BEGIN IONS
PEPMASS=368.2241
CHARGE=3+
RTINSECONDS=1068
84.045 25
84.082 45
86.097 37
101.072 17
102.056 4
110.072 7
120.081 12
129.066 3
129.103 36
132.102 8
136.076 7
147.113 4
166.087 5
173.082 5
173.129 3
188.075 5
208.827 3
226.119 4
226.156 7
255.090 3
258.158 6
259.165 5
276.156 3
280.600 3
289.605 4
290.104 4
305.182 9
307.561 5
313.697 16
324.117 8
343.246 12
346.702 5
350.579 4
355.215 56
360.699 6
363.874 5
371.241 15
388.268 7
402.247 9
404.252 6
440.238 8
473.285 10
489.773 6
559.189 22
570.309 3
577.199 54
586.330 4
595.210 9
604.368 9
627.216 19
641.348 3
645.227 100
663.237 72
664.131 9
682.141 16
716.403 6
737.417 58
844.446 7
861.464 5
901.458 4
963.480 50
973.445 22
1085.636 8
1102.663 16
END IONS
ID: RTIQSLKEK
Probability: 90%
Modified residues: none; Chemical formula: C47H87N15O15; Explained intensity: 25%; Bond coverage: 7 of 8; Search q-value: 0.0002; Protein match: OTU domain-containing protein 4 (OTUD4, Q01804); Protein positions: 983-991
Peaks accounted for: imm. E-H2O at 84.045, imm. K-NH3 at 84.082, imm. L/I at 86.097, imm. Q at 101.072, imm. E at 102.056, y1-H2O at 129.103, y1 at 147.113, b2 at 258.158, y2 at 276.156, a3 at 343.246, b3 at 371.241, y3 at 404.252, b5 at 586.330, y5 at 604.368, parent at 1102.663

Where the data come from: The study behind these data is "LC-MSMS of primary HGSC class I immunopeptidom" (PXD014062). Sample source (organism): Homo sapiens. The sample: material: ovarian tumor tissue; clinical group: high-grade serous ovarian carcinoma; extract: MHC class I immunoprecipitated peptides (W6/32). These are peptides measured without any protease digest. MS instrument: Q Exactive HF.